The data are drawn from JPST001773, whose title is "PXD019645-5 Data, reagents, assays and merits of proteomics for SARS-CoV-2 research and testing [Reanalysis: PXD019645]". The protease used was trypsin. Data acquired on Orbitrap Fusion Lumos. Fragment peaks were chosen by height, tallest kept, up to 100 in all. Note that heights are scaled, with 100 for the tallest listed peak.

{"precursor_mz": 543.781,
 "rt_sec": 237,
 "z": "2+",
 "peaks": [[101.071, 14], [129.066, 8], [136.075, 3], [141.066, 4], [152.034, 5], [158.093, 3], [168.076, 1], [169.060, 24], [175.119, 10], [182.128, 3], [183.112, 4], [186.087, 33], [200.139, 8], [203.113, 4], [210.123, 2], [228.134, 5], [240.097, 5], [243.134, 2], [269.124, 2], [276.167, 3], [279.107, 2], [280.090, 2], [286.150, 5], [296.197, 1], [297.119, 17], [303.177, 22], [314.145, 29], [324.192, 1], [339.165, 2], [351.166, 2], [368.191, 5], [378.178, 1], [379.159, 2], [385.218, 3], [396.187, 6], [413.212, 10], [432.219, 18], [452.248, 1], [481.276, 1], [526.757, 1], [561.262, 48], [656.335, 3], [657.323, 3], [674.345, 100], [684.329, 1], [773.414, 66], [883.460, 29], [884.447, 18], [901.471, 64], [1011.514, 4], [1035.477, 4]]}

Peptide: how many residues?
9 amino acid residues.

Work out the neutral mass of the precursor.
Neutral mass: 1085.547 Da; formula: (m/z − 1.00728) × 2.

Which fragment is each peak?
y5 = 674.35; y6 = 773.41; y7 = 901.47; y4 = 561.26; b2 = 186.09; b3 = 314.15; y7-18 = 883.46; b2-17 = 169.06; y2 = 303.18; y3 = 432.22; y7-17 = 884.45; b3-17 = 297.12; imm. Q = 101.07; y1 = 175.12; b4 = 413.21; int QV-28 = 200.14; b4-17 = 396.19; int QV = 228.13; a3 = 286.15; y8-18 = 1011.51; y5-17 = 657.32; a4 = 385.22; a2 = 158.09; y5-18 = 656.34; int IE = 243.13; b2-18 = 168.08

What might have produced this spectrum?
{"GQQVIEEQR": "99%"}

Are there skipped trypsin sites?
None were missed.

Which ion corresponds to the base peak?
Peak m/z 674.345 -> y5: the last 5 residues (IEEQR), charge 1+.

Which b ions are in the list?
b2, b3 and b4.

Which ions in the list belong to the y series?
y1, y2, y3, y4, y5, y6 and y7.